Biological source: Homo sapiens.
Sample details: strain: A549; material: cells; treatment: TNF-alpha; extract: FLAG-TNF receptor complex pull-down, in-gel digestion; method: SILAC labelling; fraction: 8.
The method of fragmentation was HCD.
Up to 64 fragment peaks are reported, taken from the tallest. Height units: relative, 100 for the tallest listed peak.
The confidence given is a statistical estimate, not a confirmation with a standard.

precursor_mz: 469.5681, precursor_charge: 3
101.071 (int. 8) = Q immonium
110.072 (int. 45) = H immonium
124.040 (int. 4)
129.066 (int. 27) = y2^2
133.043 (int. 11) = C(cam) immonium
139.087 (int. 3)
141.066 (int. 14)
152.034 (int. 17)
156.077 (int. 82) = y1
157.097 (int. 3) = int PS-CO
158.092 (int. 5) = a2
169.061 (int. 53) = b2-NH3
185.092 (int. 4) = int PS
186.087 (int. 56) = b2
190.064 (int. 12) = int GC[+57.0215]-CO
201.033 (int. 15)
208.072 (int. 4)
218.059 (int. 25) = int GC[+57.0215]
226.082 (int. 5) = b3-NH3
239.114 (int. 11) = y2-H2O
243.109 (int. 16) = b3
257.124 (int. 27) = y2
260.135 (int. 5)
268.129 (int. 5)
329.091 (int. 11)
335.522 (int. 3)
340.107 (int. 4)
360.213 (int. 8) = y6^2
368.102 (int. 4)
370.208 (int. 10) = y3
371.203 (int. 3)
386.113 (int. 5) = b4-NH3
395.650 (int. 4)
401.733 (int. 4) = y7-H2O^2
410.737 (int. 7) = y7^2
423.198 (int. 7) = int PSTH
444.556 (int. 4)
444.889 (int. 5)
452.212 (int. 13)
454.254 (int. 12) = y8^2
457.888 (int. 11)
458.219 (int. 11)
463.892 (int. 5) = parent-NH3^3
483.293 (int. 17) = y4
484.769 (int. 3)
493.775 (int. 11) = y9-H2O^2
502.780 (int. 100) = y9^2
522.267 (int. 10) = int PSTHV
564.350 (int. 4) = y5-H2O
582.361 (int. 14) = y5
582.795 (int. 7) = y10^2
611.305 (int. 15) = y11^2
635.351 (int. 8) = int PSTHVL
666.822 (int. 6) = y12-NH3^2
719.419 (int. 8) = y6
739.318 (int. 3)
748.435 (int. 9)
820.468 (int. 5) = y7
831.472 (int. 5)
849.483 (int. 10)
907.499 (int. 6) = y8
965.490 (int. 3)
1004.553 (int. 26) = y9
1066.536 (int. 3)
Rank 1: GQGC[+57.0215]PSTHVLLTH (prob. 99%)
Mods: carbamidomethylation on C4
Elemental formula: C59H95N19O19S
Calculated mass: 1405.6772 Da
Mass error: +3.7 ppm
Explained intensity: 79%
Taxon: Homo sapiens
Observed mass: 1405.682 Da